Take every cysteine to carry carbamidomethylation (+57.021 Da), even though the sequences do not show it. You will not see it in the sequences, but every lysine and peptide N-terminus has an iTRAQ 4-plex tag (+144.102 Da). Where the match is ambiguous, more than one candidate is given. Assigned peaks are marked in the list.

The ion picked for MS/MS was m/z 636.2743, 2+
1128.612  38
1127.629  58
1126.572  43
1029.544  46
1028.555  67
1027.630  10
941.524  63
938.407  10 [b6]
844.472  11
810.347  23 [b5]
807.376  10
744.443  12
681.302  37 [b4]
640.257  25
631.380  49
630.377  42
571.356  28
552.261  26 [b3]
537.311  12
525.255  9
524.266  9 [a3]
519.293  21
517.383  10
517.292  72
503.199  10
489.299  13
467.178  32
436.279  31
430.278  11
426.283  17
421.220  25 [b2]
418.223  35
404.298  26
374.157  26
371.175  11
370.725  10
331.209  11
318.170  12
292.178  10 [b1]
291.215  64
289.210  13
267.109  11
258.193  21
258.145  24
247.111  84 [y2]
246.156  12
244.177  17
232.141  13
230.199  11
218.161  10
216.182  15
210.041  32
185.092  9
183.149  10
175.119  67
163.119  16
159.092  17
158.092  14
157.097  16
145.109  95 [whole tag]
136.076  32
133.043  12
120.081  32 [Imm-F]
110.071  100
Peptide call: FEMEEQSPM - very likely, 85%; else something else - long shot, 15%
PTMs: only the fixed ones; Chemical formula: C51[13C]3H82N11[15N]O19S2; Calculated mass: 1270.5332 Da; Precursor mass error: +0.7 ppm; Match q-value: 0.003; From protein: Insulin-like peptide INSL6 (Insl6, Q9QY05); Position in protein: 53-61; Observed mass: 1270.534 Da; Specificity: one end was not made by the enzyme

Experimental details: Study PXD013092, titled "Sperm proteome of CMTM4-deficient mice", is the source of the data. The sample originates from Mus musculus. The sample: material: sperm; itraq mix: Cmtm4 knockout and wild type. The protein sample was treated with trypsin for digestion. Acquisition instrument: Q Exactive.